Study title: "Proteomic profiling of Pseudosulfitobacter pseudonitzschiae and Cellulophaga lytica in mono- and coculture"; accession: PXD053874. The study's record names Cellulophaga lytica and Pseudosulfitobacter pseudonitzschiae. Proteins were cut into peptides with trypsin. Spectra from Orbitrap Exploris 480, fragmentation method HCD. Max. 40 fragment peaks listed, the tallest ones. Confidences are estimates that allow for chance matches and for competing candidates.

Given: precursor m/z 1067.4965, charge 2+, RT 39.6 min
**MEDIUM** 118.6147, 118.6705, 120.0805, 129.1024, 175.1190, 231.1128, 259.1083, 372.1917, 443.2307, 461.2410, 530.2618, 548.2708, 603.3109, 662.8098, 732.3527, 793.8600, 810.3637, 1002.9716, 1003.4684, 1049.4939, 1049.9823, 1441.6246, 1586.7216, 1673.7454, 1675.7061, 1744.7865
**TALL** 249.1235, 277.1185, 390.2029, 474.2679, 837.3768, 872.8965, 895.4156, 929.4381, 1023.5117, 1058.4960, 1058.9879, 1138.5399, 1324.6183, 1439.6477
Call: EFLASFDWDKYEEGIER
Chance of being right: 0.99
Other candidates: none in contention
Mods: none | Matched intensity: 93% | Neutral mass: 2132.978 Da
Peaks accounted for: imm. F at 120.0805, y1 at 175.1190, a2 at 249.1235, b2-H2O at 259.1083, b2 at 277.1185, b3-H2O at 372.1917, b3 at 390.2029, b4-H2O at 443.2307, b4 at 461.2410, y4 at 474.2679, b5-H2O at 530.2618, b5 at 548.2708, y5 at 603.3109, y10++ at 662.8098, y6 at 732.3527, y12++ at 793.8600, b7 at 810.3637, y13++ at 837.3768, y14++ at 872.8965, y7 at 895.4156, y15++ at 929.4381, y16++ at 1002.9716, y16++ isotope at 1003.4684, y8 at 1023.5117, prec-H2O++ at 1058.4960, prec-NH3++ at 1058.9879, y9 at 1138.5399, y10 at 1324.6183, y11 at 1439.6477, y12 at 1586.7216, y13 at 1673.7454, y14 at 1744.7865